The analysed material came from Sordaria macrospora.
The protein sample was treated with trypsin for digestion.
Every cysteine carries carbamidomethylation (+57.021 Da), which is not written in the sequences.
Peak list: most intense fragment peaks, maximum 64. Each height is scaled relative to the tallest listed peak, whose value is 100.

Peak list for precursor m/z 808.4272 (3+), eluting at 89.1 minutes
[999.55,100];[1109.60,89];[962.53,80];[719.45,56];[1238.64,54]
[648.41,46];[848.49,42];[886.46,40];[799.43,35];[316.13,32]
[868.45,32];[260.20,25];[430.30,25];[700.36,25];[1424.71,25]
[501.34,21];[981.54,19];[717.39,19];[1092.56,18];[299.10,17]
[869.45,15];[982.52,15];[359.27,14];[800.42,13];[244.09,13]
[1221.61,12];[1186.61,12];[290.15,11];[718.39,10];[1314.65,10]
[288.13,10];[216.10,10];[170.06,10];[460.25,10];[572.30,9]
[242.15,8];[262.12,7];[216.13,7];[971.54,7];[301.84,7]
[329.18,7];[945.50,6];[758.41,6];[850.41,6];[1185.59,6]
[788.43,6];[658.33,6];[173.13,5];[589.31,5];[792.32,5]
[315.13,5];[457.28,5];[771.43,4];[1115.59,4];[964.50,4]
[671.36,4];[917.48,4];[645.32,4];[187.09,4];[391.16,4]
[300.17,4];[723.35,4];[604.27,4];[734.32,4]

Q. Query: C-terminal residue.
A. Lysine, symbol K.

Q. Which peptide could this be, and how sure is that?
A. AGISKDQVSIWEFNEAFAAVIK - confident

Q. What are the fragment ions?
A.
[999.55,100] b10+;[1109.60,89] y10+;[962.53,80] y9+;[719.45,56] y7+;[1238.64,54] y11+
[648.41,46] y6+;[848.49,42] y8+;[886.46,40] b9+;[799.43,35] b8+;[316.13,32] WE internal
[868.45,32] b9-H2O+;[260.20,25] y2+;[430.30,25] y4+;[700.36,25] b7+;[1424.71,25] y12+
[501.34,21] y5+;[981.54,19] b10-H2O+;[717.39,19] n/a;[1092.56,18] y10-NH3+;[299.10,17] n/a
[869.45,15] b9-NH3+;[982.52,15] b10-NH3+;[359.27,14] y3+;[800.42,13] n/a;[244.09,13] DQ internal
[1221.61,12] y11-NH3+;[1186.61,12] n/a;[290.15,11] AFA internal;[718.39,10] n/a;[1314.65,10] b12+
[288.13,10] WE-CO internal;[216.10,10] n/a;[170.06,10] n/a;[460.25,10] n/a;[572.30,9] b6+
[242.15,8] b3+;[262.12,7] FN internal;[216.13,7] SK internal;[971.54,7] a10+;[301.84,7] n/a
[329.18,7] b4+;[945.50,6] y9-NH3+;[758.41,6] n/a;[850.41,6] n/a;[1185.59,6] n/a
[788.43,6] n/a;[658.33,6] n/a;[173.13,5] n/a;[589.31,5] n/a;[792.32,5] n/a
[315.13,5] NEA internal;[457.28,5] b5+;[771.43,4] a8+;[1115.59,4] n/a;[964.50,4] n/a
[671.36,4] n/a;[917.48,4] y16-H2O++;[645.32,4] n/a;[187.09,4] n/a;[391.16,4] EFN internal
[300.17,4] IW internal;[723.35,4] n/a;[604.27,4] n/a;[734.32,4] n/a

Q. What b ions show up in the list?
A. b3, b4, b5, b6, b7, b8, b9, b10 and b12.

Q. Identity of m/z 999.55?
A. m/z: 999.55 | Ion: b10+ | Description: the first 10 residues (AGISKDQVSI), charge 1+

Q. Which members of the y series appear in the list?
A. y2, y3, y4, y5, y6, y7, y8, y9, y10, y11 and y12.